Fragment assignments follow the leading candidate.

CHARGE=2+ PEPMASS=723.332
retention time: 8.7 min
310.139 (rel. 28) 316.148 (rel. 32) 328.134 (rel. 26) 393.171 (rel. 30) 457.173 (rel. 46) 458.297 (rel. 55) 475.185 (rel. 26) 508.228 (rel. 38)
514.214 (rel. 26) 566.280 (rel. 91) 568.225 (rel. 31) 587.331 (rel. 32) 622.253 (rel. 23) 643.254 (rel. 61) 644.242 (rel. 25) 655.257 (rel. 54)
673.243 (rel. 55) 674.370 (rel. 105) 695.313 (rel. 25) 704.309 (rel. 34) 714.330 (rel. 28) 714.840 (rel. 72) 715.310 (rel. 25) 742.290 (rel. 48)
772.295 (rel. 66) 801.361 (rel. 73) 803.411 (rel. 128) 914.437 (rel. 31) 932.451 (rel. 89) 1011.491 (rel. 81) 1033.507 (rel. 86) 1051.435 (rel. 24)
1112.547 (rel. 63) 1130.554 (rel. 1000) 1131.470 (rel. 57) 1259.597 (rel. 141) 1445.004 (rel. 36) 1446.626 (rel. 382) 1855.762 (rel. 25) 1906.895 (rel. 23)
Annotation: y4 458.30, y5 +E 587.33, y6 +S 674.37, y7 +E 803.41, y8 +E 932.45, y9 +T 1033.51, y10 +P 1130.55, y11 +E 1259.60, b5 514.21, b6 +E 643.25, b7 +E 772.30, y8-H2O 914.44, y10-H2O 1112.55, parent-H2O^2 714.33
Proposed peptide: GEEPTEESEKPLT, 0.99
Elemental formula: C60H96N14O27 | Intensity explained: 58% | Backbone bonds with an ion: 8 of 12 | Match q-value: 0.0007 | Precursor neutral mass: 1444.649 Da

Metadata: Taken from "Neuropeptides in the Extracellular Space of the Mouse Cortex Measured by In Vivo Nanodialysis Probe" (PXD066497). The analysed material came from Mus musculus. Neuropeptides in the extracellular space of mouse primary somatosensory cortex were sampled in vivo with a membrane-free silicon nanodialysis probe and analysed by LC-MS (DDA-PASEF discovery, PRM-PASEF targeted). Somatosensory cortex tissue extracts were analysed by DDA to build a spectral library and to compare peptides with local mRNA expression. Was there a digestion step? No, the peptides were measured without protease treatment. Mass spectrometer used: timsTOF Pro.